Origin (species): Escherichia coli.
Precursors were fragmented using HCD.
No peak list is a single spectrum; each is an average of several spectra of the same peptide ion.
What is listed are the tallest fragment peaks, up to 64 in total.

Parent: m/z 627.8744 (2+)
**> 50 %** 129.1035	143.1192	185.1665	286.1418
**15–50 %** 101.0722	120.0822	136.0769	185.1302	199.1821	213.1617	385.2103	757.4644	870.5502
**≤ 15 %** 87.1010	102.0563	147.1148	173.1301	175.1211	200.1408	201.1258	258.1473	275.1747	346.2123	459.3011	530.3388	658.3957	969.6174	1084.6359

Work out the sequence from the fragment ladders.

The 2+ precursor at m/z 627.8744 corresponds to a neutral mass of 1253.734 Da.

y ions read from the C-terminal end; the starting point is water plus a proton (19.018):
y1 147.1148: +128.0970 = K
y? 275.1747: +128.0599 = a mass that would fit Q, or A + G
y? 346.2123: +71.0376 = A
y? 459.3011: +113.0888 = L/I
y? 530.3388: +71.0377 = A
y? 658.3957: +128.0569 = Q
y? 757.4644: +99.0687 = V
y? 870.5502: +113.0858 = L/I
y? 969.6174: +99.0672 = V
y? 1084.6359: +115.0185 = D
Taking the last y ion from MH+ leaves 170.11 = a mass that would fit A + V, or G + L/I

b series (read from the N-terminus; start 1.007, a proton):
b2 286.1418: +285.1345 = a mass that would fit E + R, or V + W
b3 385.2103: +99.0685 = V

So far the sequence reads (170.11 Da)DVLVQALA(128.0599 Da)K, with masses in place of the unread parts. I and L are not distinguished.

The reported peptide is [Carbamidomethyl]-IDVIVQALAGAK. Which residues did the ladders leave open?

- [Carbamidomethyl]-I: calculated 170.106, observed 170.11
- GA: calculated 128.059, observed 128.0599
Total: 1253.734 Da calculated, 1253.734 Da from the precursor.

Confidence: 95%
Peaks accounted for: imm(Q) = 101.07 | y1-H2O+ = 129.10 | a1+ = 143.12 | y1+ = 147.11 | int AL = 185.13 | int VI-CO = 185.17 | y2-H2O+ = 200.14 | y2-NH3+ = 201.13 | int VI = 213.16 | a2+ = 258.15 | y3+ = 275.17 | b2+ = 286.14 | y4+ = 346.21 | b3+ = 385.21 | y5+ = 459.30 | y6+ = 530.34 | y7+ = 658.40 | y8+ = 757.46 | y9+ = 870.55 | y10+ = 969.62 | y11+ = 1084.64